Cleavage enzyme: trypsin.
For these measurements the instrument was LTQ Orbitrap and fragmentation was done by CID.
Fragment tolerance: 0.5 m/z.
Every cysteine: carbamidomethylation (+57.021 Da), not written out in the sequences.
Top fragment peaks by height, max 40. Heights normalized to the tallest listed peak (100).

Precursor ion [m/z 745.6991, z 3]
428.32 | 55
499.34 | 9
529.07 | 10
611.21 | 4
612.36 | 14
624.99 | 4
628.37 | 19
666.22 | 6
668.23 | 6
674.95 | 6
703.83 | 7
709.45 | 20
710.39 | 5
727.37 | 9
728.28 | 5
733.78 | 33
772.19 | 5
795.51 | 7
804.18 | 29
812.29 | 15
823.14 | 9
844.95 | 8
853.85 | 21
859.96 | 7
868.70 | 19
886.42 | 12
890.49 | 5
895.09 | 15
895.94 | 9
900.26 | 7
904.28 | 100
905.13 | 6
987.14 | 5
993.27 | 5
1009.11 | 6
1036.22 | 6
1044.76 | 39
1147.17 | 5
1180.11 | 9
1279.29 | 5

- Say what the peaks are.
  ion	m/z
y4	428.32
y5	499.34
y6	612.36
y8	886.42
y12++	668.23
y13++	703.83
y15++	804.18
y16++	853.85
b5	529.07
b6	628.37
b9	900.26
b16++	868.70
b17++	904.28
b20++	1044.76
y15-H2O++	795.51
y16-H2O++	844.95
b6-NH3	611.21
b13-H2O++	666.22
b16-H2O++	859.96
b15++ or b8-NH3	812.29

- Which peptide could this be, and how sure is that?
  SDVNIVSNASCTTNCLAPLAK, confident

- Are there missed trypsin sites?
  Zero.